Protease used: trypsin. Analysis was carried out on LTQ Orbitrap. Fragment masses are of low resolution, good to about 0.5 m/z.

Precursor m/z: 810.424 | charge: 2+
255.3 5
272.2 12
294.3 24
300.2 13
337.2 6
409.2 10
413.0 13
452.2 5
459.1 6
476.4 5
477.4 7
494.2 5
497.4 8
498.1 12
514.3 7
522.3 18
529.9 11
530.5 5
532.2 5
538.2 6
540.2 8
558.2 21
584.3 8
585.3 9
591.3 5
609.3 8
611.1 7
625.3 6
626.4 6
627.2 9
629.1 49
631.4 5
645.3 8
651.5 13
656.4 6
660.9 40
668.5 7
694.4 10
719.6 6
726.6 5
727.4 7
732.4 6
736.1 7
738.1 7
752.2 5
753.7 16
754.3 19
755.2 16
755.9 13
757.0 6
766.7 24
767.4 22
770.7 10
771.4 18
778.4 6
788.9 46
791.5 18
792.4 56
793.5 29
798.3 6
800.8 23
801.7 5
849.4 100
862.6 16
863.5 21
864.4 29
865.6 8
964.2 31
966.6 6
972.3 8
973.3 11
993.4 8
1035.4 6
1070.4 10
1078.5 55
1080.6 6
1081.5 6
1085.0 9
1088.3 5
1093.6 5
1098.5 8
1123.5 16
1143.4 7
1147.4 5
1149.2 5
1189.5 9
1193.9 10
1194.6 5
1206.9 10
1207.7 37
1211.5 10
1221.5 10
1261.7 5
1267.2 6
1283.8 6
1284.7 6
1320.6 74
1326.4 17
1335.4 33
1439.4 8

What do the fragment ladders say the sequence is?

The 2+ precursor at m/z 810.424 corresponds to a neutral mass of 1618.833 Da.

The y series is read from the C-terminus and starts from water plus a proton (19.018):
y2 294.3: +275.3 = a gap (could be C(+57.02) + D, or F + K/Q, or K/Q + M(+15.99), in either order)
y3 409.2: +114.9 = D
y4 522.3: +113.1 = L/I
y5 651.5: +129.2 = E
y6 752.2: +100.7 = T
y7 849.4: +97.2 = P
y8 964.2: +114.8 = D
y9 1078.5: +114.3 = N
y10 1207.7: +129.2 = E
y11 1320.6: +112.9 = L/I
Step from the final y ion to the whole peptide (MH+): 299.2 = a gap (could be L/I + W, in either order)

b ladder (N-terminus first), start = proton (1.007):
b2 300.2: +299.2 = a gap (could be L/I + W, in either order)
b3 413.0: +112.8 = L/I
b5 656.4: +243.4 = a gap (could be D + K/Q, or E + N, or G + W, or R + S, in either order)
b6 771.4: +115.0 = D
b? 1098.5: +327.1 = residues left unassigned
b? 1211.5: +113.0 = L/I
b? 1326.4: +114.9 = D
The gap from the last b ion to the whole peptide (MH+, less water) is 275.4, which corresponds to a gap (could be C(+57.02) + D, or F + K/Q, or K/Q + M(+15.99), in either order)

Together the steps give <299.2>LENDPTELD<275.3>, with each open stretch written as its mass. L is written for L/I.

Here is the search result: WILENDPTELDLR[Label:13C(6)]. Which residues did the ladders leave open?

WI accounts for the 299.2 gap (calc. 299.163).
LR[Label:13C(6)] accounts for the 275.3 gap (calc. 275.205).
Calculated mass 1618.830 Da; observed 1618.833 Da.

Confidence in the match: 99%
Annotation:
- 272.2: a2
- 294.3: y2
- 300.2: b2
- 409.2: y3
- 413.0: b3
- 514.3: a4
- 522.3: y4
- 651.5: y5
- 656.4: b5
- 660.9: y11(2+)
- 752.2: y6
- 754.3: b6-NH3
- 771.4: b6
- 849.4: y7
- 964.2: y8
- 1078.5: y9
- 1081.5: b9-NH3
- 1098.5: b9
- 1189.5: y10-H2O
- 1194.6: b10-NH3
- 1207.7: y10
- 1211.5: b10
- 1320.6: y11
- 1326.4: b11